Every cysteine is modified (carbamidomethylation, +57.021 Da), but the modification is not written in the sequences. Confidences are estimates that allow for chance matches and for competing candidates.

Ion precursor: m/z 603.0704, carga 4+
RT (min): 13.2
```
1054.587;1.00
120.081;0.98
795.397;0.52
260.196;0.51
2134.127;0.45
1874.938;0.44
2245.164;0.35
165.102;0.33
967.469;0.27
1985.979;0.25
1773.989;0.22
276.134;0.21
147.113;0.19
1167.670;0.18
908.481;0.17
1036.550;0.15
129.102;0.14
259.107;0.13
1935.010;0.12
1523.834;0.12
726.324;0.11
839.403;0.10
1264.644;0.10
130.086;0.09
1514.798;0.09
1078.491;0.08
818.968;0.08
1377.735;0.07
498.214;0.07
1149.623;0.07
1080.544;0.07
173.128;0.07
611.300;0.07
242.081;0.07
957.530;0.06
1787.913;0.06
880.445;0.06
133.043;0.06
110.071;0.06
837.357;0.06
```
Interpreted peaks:
110.071 → H immonium
120.081 → F immonium
129.102 → y1-H2O
130.086 → y1-NH3
133.043 → C(cam) immonium
147.113 → y1
259.107 → b2-NH3
260.196 → y2
276.134 → b2
498.214 → int SLCH
818.968 → y14++
957.530 → y8
1054.587 → y9
1167.670 → y10
1523.834 → y13
1773.989 → y15
2134.127 → y18
First choice: FQSLCHLDLQLPSLRPEDLK
Assignment confidence: fairly high
Not ruled out: none found
PTMs: only the fixed ones; Theoretical neutral mass: 2408.2522 Da; Mass error: +0.1 ppm; Matched intensity: 55%; Backbone bonds with an ion: 9 of 19; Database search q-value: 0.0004; Measured neutral mass: 2408.252 Da; Stretches of unproven order: F1-Q2, S3-C5, D8-Q10, S13-D18

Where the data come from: Enzyme: trypsin. The peptides were measured on Orbitrap Fusion Lumos.